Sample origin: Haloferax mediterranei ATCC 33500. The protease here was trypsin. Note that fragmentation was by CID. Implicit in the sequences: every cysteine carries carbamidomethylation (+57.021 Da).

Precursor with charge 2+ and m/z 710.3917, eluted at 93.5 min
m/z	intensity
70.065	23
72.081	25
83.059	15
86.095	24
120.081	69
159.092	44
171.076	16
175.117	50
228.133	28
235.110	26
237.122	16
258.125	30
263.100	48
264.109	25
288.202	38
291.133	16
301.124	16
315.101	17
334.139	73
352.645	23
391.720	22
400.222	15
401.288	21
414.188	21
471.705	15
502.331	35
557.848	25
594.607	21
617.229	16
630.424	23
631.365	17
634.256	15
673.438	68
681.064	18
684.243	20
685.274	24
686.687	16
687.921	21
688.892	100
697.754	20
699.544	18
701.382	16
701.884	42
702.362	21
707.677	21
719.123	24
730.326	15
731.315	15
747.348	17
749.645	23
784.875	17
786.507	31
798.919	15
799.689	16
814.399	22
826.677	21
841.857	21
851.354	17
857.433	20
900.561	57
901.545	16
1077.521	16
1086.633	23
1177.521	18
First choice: FDAWNIK[Carbamyl]TIIR - 0.90
Modifications: carbamylation on K7; Elemental formula: C66H102N18O17; Calculated mass: 1418.7670 Da; Error: +1.3 ppm; Share of listed intensity explained: 45%; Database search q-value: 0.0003; Protein's organism: Haloferax mediterranei; Order not shown by the fragments: F1-D2
Explained peaks:
| m/z | ion |
|---|---|
| 86.10 | immonium L/I |
| 120.08 | immonium F |
| 159.09 | immonium W |
| 175.12 | y1 |
| 228.13 | NI internal |
| 235.11 | a2 |
| 263.10 | b2 |
| 288.20 | y2 |
| 334.14 | b3 |
| 401.29 | y3 |
| 502.33 | y4 |
| 617.23 | b5-NH3 |
| 634.26 | b5 |
| 673.44 | y5 |
| 701.38 | p-H2O++ |
| 701.88 | p-NH3++ |
| 730.33 | b6-NH3 |
| 747.35 | b6 |
| 786.51 | y6 |
| 900.56 | y7 |
| 1086.63 | y8 |